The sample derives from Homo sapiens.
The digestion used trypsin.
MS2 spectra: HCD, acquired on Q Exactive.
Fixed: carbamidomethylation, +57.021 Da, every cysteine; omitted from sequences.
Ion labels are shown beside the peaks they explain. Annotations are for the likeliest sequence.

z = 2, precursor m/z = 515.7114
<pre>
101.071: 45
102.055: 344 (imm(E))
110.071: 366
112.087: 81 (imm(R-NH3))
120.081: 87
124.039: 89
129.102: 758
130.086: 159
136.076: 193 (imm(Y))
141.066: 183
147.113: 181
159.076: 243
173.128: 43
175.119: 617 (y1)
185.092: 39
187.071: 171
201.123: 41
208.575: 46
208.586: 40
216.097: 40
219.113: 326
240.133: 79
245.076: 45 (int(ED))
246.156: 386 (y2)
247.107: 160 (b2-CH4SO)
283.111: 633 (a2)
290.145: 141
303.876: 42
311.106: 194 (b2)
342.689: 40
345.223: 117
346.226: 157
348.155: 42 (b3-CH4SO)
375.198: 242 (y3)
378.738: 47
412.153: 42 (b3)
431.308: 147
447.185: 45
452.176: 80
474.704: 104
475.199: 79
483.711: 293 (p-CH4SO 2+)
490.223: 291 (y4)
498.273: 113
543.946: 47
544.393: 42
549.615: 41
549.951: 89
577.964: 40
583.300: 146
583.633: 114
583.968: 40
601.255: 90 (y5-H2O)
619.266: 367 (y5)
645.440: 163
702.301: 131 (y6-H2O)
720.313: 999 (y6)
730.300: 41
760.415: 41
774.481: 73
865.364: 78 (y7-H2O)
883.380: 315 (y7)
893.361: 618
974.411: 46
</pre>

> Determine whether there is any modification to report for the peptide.
Yes, the peptide carries oxidation on M1.

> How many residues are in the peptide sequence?
8 amino acid residues.

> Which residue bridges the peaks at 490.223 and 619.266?
Difference 129.043, in line with glutamate (E) (residue mass 129.043).

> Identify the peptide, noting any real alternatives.
M(ox)YTEDEAR, secure